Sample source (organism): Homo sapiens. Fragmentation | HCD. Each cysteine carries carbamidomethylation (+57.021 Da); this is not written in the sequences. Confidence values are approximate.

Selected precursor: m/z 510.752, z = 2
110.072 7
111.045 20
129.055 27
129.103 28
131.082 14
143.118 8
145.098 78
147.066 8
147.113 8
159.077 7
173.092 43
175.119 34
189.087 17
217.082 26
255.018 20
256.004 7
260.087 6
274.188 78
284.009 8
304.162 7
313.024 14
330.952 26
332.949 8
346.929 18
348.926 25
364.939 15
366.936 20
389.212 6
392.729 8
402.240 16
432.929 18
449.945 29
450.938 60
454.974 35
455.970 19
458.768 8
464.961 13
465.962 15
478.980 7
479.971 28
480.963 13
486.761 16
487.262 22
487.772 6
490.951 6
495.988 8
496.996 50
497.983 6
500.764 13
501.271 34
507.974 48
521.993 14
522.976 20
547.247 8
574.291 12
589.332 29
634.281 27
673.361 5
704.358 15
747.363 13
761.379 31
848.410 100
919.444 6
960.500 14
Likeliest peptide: TASGDSLDVR (firm, 99%)
PTMs: none
Theoretical neutral mass: 1019.4884 Da
Intensity explained: 31%
Protein match: Kinesin-like protein KIF2B (KIF2B, Q8N4N8)
Residues: 125-134
Taxon: Homo sapiens
Order taken from the database: S6-L7
Peak annotations: 145.098 is a2, 173.092 is b2, 175.119 is y1, 260.087 is int SGD, 274.188 is y2, 389.212 is y3, 589.332 is y5, 704.358 is y6, 761.379 is y7, 848.410 is y8, 919.444 is y9